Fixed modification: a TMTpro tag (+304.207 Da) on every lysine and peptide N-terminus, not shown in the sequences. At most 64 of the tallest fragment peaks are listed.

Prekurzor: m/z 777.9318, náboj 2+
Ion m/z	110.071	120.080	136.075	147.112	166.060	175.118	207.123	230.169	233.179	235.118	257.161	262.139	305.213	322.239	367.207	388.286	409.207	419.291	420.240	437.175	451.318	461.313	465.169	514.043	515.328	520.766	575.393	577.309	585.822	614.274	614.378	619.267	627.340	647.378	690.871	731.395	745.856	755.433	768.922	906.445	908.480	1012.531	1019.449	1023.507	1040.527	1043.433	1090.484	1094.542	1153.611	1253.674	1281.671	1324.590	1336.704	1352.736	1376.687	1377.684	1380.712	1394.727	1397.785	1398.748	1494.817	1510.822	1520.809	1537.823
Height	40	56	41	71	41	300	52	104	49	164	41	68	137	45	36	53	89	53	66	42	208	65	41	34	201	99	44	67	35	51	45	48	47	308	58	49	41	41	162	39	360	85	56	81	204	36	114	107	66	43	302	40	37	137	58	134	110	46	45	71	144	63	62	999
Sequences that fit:
  RADTYELQVR [confident]
PTMs: only the fixed ones
Elemental formula: C61[13C]7H112N18[15N]2O21
Calculated mass: 1553.8486 Da
Error: +0.3 ppm
Explained intensity: 43%
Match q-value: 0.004
Taxon: Mus musculus
Order not fixed by the main ion series: T4-E6
Fragment assignments: 175.118 y1, 515.328 y4, 908.480 y7, 1023.507 y8, 1094.542 y9, 461.313 b1, 647.378 b3, 1040.527 b6, 520.766 b6²⁺, 1153.611 b7, 577.309 b7²⁺, 1281.671 b8, 690.871 b9²⁺, 257.161 y2-NH3, 627.340 y5-NH3, 731.395 b4-NH3, 1012.531 a6, 1253.674 a8, 768.922 precursor-H2O²⁺, 136.075 imm(Y), 305.213 cleaved tag

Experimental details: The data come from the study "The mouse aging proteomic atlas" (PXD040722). The sample under study is from Mus musculus. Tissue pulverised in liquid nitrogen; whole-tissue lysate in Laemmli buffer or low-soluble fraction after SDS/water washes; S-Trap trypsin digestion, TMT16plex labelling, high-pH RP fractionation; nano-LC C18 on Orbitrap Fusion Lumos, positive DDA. Sample details: strain: C57BL/6J; genotype: wild type; mixed in run: ages 6, 15, 24 and 30 months. Proteins were proteolysed with trypsin. The instrument was Orbitrap Fusion Lumos.